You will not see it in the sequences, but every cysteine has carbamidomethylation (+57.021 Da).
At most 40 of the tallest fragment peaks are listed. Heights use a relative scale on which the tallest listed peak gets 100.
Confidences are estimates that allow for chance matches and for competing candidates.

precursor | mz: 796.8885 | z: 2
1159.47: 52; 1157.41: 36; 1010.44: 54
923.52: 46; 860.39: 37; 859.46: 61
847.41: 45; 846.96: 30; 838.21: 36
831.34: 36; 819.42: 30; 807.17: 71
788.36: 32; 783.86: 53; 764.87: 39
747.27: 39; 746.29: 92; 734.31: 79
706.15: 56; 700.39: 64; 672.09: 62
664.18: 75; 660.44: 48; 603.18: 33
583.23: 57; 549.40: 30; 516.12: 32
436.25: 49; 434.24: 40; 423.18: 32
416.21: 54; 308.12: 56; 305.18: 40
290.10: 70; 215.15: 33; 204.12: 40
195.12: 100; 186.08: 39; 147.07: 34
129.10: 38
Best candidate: HGLQFYLGQDETGK
Estimated confidence: 0.99
Share of listed intensity explained: 52%; From protein: Hemolysin-type calcium-binding region (Tery_0419, Q119E3); Species: Trichodesmium erythraeum; Observed mass: 1591.762 Da; Residues the ladder does not order: H1-G2, G8-Q9
Assignments:
147.07,y1
204.12,y2
305.18,y3
434.24,y4
549.40,y5
734.31,y7
847.41,y8
1010.44,y9
1157.41,y10
195.12,b2
308.12,b3
436.25,b4
583.23,b5
746.29,b6
859.46,b7
1159.47,b10
129.10,y1-H2O
186.08,y2-H2O
747.27,b6 isotope
860.39,b7 isotope

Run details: The sample was taken from Trichodesmium erythraeum IMS101. The sample: strain: IMS101. The sample was digested using trypsin. What were the spectra measured on? Orbitrap Fusion. Expect fragment mass errors of up to 0.5 m/z.